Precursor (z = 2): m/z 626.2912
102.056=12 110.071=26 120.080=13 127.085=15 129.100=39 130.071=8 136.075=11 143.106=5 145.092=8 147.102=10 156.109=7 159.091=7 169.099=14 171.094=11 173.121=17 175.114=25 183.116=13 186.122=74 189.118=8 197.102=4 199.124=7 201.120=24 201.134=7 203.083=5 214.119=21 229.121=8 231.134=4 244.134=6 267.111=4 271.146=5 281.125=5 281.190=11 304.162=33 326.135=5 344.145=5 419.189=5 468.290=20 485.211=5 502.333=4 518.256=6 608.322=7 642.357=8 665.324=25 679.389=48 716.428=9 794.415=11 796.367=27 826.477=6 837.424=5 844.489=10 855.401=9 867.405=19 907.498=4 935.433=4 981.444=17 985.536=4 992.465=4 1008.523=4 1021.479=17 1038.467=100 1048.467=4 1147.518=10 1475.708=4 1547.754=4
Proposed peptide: NVGNAMFVDER (prob. 0.99)
Theoretical neutral mass: 1250.5714 Da; Share of listed intensity explained: 41%; Bond coverage: 8 of 10; Precursor neutral mass: 1250.568 Da; Order not shown by the fragments: N1-V2, E10-R11
Fragment ions:
* 304.162 = y2
* 419.189 = y3
* 518.256 = y4
* 665.324 = y5
* 796.367 = y6
* 867.405 = y7
* 981.444 = y8
* 1038.467 = y9
* 214.119 = b2
* 186.122 = a2
* 326.135 = int VDE-18
* 344.145 = int VDE
* 102.056 = Imm-E
* 120.080 = Imm-F

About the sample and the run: Digest: trypsin.